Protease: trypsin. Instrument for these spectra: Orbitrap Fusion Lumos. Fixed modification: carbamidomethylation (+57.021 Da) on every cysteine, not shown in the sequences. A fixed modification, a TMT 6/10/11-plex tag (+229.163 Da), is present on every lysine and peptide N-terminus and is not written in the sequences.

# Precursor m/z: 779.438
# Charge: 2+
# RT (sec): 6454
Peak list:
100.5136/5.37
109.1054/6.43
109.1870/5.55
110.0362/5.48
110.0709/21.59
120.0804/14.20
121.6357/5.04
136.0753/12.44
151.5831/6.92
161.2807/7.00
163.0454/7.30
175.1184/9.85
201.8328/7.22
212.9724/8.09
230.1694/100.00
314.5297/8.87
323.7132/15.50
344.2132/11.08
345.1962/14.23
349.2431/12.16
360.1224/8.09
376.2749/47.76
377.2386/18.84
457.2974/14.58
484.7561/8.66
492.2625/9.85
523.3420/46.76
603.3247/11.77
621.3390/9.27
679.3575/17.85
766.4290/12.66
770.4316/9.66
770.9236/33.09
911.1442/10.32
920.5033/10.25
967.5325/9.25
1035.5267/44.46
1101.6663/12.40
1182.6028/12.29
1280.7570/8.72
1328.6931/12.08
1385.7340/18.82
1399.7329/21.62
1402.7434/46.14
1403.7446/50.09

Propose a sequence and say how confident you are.
FNTSIQDFK (99%)

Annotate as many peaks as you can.
376.2749 y1 +K, 523.3420 y2 +F, 766.4290 y4 +QD, 377.2386 b1 +F, 679.3575 b4 +NTS, 920.5033 b6 +IQ, 1035.5267 b7 +D, 1182.6028 b8 +F, 621.3390 y3-NH3, 349.2431 a1, 770.4316 p-H2O²⁺, 770.9236 p-NH3²⁺, 120.0804 imm. F, 230.1694 whole tag

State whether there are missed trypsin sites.
No site was missed.